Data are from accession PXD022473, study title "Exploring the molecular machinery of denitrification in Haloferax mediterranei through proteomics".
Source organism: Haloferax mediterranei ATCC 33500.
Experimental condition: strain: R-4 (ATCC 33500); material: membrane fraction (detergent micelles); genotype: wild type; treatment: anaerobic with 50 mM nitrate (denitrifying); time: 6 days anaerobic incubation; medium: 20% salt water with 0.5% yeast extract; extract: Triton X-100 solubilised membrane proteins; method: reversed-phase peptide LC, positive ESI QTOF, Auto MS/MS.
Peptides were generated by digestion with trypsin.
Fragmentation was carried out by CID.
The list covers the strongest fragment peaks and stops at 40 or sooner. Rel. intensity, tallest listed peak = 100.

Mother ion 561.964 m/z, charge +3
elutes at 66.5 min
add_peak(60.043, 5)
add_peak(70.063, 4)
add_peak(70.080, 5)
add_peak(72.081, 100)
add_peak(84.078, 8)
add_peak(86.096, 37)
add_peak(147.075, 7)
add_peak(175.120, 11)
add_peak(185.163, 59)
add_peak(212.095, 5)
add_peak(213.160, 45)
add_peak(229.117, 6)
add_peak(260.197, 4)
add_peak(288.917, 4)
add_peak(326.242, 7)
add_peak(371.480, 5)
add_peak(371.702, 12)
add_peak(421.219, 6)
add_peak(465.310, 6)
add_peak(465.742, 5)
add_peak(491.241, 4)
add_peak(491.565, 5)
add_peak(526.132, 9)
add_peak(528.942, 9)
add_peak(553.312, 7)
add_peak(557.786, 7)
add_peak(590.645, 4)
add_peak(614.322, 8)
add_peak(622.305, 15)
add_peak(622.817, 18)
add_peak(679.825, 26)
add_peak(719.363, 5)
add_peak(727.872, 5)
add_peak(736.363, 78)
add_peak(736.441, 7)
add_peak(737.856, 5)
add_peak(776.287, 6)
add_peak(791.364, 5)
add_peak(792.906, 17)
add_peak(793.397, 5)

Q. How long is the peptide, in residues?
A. Number of residues: 14.

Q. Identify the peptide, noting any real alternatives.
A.
1. VLLDEWSVPEANRR [0.99]

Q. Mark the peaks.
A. y1 (175.12) | y6 2+ (371.70) | y9 2+ (557.79) | y10 2+ (622.31) | y11 2+ (679.83) | y12 2+ (736.36) | y13 2+ (792.91) | y13 3+ (528.94) | b2 (213.16) | b3 (326.24) | a2 (185.16) | internal LD (229.12) | immonium P (70.06) | immonium V (72.08) | immonium L/I (86.10)